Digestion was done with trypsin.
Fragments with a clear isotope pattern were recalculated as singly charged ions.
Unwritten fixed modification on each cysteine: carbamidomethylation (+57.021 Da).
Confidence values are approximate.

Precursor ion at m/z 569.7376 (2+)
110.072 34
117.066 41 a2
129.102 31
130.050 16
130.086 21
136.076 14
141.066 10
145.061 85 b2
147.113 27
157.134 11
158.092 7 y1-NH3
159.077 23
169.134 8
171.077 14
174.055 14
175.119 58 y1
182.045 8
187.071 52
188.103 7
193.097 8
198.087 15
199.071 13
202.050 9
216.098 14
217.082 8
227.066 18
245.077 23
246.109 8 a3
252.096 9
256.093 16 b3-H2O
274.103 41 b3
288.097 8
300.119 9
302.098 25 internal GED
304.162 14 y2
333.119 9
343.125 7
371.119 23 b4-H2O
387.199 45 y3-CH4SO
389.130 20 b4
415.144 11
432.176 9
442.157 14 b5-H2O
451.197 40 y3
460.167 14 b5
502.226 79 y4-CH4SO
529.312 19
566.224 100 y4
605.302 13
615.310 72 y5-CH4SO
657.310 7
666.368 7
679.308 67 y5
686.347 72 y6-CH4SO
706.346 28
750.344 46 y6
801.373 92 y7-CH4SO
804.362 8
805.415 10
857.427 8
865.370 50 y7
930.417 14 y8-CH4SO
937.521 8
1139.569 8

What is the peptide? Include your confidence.
SGEDAIDM[Oxidation]ER (secure, 99%)

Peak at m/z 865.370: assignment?
Peak at m/z 865.370, assigned y7: the last 7 residues (DAIDMER), charge 1+.

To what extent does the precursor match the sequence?
The error is -0.1 ppm, given a calculated m/z of 569.7377.

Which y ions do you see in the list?
y1, y2, y3, y4, y5, y6 and y7.

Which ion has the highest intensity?
The peak at m/z 566.224 belongs to y4, i.e. the last 4 residues (DMER), charge 1+.